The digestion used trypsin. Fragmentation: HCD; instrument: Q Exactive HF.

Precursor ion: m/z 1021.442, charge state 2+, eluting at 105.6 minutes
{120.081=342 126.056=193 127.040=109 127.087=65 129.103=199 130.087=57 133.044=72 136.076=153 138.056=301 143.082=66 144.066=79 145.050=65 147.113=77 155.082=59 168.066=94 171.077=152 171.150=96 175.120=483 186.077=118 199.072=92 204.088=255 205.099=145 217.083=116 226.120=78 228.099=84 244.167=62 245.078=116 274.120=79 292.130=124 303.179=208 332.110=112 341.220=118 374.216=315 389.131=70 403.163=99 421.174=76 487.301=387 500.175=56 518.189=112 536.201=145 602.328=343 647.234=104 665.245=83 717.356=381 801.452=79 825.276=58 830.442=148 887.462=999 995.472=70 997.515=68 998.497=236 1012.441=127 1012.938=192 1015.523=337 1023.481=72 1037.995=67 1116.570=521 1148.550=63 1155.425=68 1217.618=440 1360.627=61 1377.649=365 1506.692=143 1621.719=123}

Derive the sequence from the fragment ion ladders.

With m/z 1021.442 and charge 2+, the precursor has a neutral mass of 2040.869 Da.

The y-ion series, read from the C-terminus, with a start of 19.018 (water plus a proton):
y1 175.120: +156.102 = R
y2 303.179: +128.059 = Q
y3 374.216: +71.037 = A
y4 487.301: +113.085 = L/I
y5 602.328: +115.027 = D
y6 717.356: +115.028 = D
y7 830.442: +113.086 = L/I
y8 887.462: +57.020 = G
y9 1015.523: +128.061 = Q
y10 1116.570: +101.047 = T
y11 1217.618: +101.048 = T
y12 1377.649: +160.031 = C(+57.02)
y13 1506.692: +129.043 = E
y14 1621.719: +115.027 = D
From the end of the y ladder to the whole peptide (MH+): 420.16 = a gap, left open

b series, read from the N-terminus, starting from a proton (1.007):
b2 205.099: +204.092 = possibly F + G
b3 292.130: +87.031 = S
b4 421.174: +129.044 = E
b5 536.201: +115.027 = D
b6 665.245: +129.044 = E
b7 825.276: +160.031 = C(+57.02)
b 1155.425: +330.149 = a gap, left open

Result: <204.092>SEDEC[Carbamidomethyl]TTQGLDDLAQR, incomplete where a mass is shown. I and L are not distinguished.

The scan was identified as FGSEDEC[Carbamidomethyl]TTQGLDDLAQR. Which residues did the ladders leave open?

- FG: calculated 204.090, observed 204.092
The whole peptide comes to 2040.869 Da, against 2040.869 measured.

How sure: 99%
Annotation: y1 at 175.120, y2 at 303.179, y3 at 374.216, y4 at 487.301, y5 at 602.328, y6 at 717.356, y7 at 830.442, y8 at 887.462, y9 at 1015.523, y10 at 1116.570, y11 at 1217.618, y12 at 1377.649, y13 at 1506.692, y14 at 1621.719, b2 at 205.099, b3 at 292.130, b4 at 421.174, b5 at 536.201, b6 at 665.245, b7 at 825.276, b10 at 1155.425, y9-18 at 997.515, y9-17 at 998.497, y12-17 at 1360.627, b3-18 at 274.120, b4-18 at 403.163, b5-18 at 518.189, b6-18 at 647.234, precursor-18^2+ at 1012.441, precursor-17^2+ at 1012.938, int. SE-18 at 199.072, int. SE at 217.083, int. ED at 245.078, int. SED at 332.110, int. GSED at 389.131, imm(F) at 120.081, imm(C(cam)) at 133.044